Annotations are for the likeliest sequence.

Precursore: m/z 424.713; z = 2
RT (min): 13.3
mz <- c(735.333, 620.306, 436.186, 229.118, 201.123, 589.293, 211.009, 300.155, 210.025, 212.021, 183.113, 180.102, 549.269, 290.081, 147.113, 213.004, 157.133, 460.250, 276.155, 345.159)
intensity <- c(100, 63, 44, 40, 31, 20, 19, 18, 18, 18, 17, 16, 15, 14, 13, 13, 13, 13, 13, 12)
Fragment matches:
147.113 y1 +K
276.155 y2 +E
436.186 y3 +C[Carbamidomethyl]
549.269 y4 +I
620.306 y5 +A
735.333 y6 +D
229.118 b2 +ID
300.155 b3 +A
201.123 a2
290.081 C[Carbamidomethyl]E internal
345.159 AIC[Carbamidomethyl] internal
Best hit: IDAIC[Carbamidomethyl]EK
P(correct): 75%
Other candidates: LDALC[Carbamidomethyl]EK, probability 25%
Leucine and isoleucine cannot be told apart here.

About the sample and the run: Conditions of this sample: material: biological traces on historical clothing; extract: SDS-PAGE single band, trypsin digest. Digested with trypsin. What were the spectra measured on? Orbitrap Astral.